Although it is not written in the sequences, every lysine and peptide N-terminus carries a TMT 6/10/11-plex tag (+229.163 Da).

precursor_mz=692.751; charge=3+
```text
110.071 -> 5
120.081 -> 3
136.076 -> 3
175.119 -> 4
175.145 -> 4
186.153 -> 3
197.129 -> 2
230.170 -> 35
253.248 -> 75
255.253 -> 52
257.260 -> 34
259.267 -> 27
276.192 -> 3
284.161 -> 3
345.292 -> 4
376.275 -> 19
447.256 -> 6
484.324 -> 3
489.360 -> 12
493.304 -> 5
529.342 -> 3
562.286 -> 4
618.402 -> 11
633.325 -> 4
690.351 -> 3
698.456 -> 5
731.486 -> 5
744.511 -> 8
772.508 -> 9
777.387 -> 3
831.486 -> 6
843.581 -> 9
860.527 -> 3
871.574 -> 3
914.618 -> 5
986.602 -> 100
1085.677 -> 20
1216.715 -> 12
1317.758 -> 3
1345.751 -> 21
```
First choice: KGQVDVMEIELK
Est. probability: 99%
Other possibilities: -
Modified residues: only the fixed ones; Molecular formula: C84[13C]12H165N18[15N]3O26S; Theoretical neutral mass: 2075.2269 Da; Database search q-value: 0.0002; Precursor neutral mass: 2075.231 Da; Order not fixed by the main ion series: K1-Q3
Peaks accounted for: {"230.170": "intact tag", "376.275": "y1", "489.360": "y2", "618.402": "y3", "731.486": "y4", "744.511": "a3", "772.508": "b3", "843.581": "a4", "860.527": "y5", "871.574": "b4", "986.602": "b5", "1085.677": "b6", "1216.715": "b7", "1317.758": "a8", "1345.751": "b8"}

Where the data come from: The material is from Lathyrus oleraceus subsp. oleraceus. Experimental condition: material: seed protein isolate. Digestion protease: trypsin. Instrument for these spectra: Q Exactive.